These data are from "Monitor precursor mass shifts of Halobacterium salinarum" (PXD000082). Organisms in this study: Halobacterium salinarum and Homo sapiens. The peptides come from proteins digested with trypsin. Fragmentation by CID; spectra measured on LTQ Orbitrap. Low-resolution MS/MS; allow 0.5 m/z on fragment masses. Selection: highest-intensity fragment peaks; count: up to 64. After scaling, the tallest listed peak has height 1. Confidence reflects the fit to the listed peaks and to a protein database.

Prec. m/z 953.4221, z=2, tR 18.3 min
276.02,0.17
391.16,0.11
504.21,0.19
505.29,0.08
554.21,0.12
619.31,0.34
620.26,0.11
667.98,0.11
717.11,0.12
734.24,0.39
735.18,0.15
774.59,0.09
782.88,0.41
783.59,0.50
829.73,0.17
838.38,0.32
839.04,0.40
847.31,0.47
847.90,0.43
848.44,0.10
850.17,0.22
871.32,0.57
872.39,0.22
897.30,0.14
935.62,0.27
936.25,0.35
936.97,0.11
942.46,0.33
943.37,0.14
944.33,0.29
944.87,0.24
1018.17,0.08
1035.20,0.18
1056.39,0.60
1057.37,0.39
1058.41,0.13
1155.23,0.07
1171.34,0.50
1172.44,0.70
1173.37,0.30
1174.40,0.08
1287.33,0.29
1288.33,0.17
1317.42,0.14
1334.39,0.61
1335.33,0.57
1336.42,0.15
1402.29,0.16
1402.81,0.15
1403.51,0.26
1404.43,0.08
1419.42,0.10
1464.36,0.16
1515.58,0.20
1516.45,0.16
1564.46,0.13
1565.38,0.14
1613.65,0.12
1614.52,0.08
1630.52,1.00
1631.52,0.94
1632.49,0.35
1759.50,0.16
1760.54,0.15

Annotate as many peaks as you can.
276.02: y2; 391.16: y3; 504.21: y4; 505.29: y4 isotope; 554.21: b5-H2O; 619.31: y5; 620.26: y5 isotope; 667.98: y11++; 717.11: b6-H2O or y6-NH3; 734.24: y6; 782.88: y13++; 847.31: y14++; 850.17: b7; 871.32: y7; 872.39: y7 isotope; 897.30: y15++; 942.46: y8; 943.37: y8 isotope; 944.33: precursor-H2O++; 1018.17: b9-NH3; 1035.20: b9; 1056.39: y9; 1057.37: y9 isotope; 1155.23: b10-NH3; 1171.34: y10; 1172.44: b10; 1173.37: b10 isotope; 1287.33: b11; 1288.33: b11 isotope; 1317.42: y11-NH3; 1334.39: y11; 1335.33: y11 isotope; 1402.29: b12; 1515.58: b13; 1516.45: b13 isotope; 1564.46: y13; 1565.38: y13 isotope; 1613.65: b14-NH3; 1614.52: b14-NH3 isotope; 1630.52: b14; 1631.52: b14 isotope; 1759.50: b15; 1760.54: b15 isotope

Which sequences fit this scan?
LVETEYDNAHDDLDEK - high

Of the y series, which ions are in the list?
y2, y3, y4, y5, y6, y7, y8, y9, y10, y11, y13, y14 and y15.

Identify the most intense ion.
The annotation at m/z 1630.52 is b14, which stands for the first 14 residues (LVETEYDNAHDDLD), charge 1+.

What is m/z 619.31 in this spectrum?
m/z 619.31 represents y5, namely the last 5 residues (DLDEK), charge 1+.